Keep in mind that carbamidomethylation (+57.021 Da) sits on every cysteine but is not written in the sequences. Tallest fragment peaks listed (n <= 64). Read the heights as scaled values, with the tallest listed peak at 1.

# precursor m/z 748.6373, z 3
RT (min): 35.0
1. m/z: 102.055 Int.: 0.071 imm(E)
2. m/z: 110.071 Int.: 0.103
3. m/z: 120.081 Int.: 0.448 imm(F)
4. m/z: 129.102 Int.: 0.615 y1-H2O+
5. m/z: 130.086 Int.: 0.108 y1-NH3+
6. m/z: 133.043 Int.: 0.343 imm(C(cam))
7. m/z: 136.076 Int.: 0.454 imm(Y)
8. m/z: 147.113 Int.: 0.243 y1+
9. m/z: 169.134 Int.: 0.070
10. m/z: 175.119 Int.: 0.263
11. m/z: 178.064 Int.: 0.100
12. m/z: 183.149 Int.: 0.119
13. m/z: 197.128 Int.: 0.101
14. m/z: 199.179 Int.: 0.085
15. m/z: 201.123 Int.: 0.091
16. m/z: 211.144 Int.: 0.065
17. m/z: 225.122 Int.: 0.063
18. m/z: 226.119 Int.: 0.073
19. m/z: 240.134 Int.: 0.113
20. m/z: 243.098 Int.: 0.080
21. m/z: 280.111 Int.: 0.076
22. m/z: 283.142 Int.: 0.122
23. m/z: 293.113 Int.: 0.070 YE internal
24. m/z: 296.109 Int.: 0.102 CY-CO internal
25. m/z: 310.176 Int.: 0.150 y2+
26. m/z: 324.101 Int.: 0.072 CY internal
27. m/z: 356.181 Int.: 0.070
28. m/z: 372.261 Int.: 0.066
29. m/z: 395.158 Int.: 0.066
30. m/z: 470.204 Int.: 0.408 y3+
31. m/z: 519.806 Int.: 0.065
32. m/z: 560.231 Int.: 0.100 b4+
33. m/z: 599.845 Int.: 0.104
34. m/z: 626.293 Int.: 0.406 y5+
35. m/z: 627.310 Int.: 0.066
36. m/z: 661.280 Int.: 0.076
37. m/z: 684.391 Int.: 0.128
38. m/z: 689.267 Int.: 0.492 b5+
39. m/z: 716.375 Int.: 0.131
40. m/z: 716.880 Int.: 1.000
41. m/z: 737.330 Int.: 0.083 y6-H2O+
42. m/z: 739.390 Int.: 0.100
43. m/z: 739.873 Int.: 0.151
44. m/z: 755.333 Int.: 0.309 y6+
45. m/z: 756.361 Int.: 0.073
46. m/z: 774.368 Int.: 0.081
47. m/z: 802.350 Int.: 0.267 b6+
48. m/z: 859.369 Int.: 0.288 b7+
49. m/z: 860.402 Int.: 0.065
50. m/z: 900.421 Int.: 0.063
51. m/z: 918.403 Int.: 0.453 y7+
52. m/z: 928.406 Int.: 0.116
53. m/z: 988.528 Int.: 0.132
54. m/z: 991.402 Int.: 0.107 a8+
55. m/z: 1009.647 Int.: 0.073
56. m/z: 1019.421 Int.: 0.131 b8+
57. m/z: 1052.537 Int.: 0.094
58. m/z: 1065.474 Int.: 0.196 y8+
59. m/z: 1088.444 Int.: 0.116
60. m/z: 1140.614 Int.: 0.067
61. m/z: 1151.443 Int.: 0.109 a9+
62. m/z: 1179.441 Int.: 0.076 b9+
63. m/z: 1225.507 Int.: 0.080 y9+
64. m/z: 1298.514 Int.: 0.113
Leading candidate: DRCQELGCCFYEGVCYK
Estimated confidence: 99%
Other possibilities: n/a
Formula: C93H138N26O31S4 | Error: -0.2 ppm | Observed mass: 2242.890 Da

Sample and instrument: Fragment ions were generated by HCD. Origin: chemical peptide synthesis.